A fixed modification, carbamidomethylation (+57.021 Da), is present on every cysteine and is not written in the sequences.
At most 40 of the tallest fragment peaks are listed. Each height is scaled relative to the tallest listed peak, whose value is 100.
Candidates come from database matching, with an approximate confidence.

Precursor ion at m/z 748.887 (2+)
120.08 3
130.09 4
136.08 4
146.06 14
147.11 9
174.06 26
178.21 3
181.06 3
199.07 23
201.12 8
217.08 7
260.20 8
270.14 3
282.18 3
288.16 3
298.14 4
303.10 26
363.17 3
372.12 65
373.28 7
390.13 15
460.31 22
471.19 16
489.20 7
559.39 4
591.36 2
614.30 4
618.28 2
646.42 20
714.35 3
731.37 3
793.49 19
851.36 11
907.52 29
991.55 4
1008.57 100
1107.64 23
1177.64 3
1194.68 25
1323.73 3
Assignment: [+42.0106]-MESVTNFSVSLIK (99%)
Modified residues: acetylation on the N-terminus
Monoisotopic mass: 1495.7592 Da
Bonds covered: 12 of 12
Neutral mass: 1495.759 Da
Explained peaks: 1008.57 (y9), 372.12 (b3-H2O), 907.52 (y8), 303.10 (b2), 174.06 (b1), 1194.68 (y11), 199.07 (int. ES-H2O), 1107.64 (y10), 460.31 (y4), 646.42 (y6), 793.49 (y7), 471.19 (b4-H2O), 390.13 (b3), 146.06 (a1), 851.36 (b7), 147.11 (y1), 201.12 (int. VT), 260.20 (y2), 373.28 (y3), 217.08 (int. ES), 489.20 (b4), 991.55 (y9-NH3), 130.09 (y1-NH3), 559.39 (y5), 1177.64 (y11-NH3), 120.08 (imm F), 363.17 (int. TNF)

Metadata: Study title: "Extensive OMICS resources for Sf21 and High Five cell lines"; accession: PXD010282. Species listed for the study: Spodoptera frugiperda and Trichoplusia ni. The sample: strain: High Five; material: cells; extract: tryptic peptides, high pH reversed-phase prefractionated; method: MaxQuant Andromeda peak list, HCD FTMS. Protease used: trypsin. Fragments with a clear isotope pattern were recalculated as singly charged ions.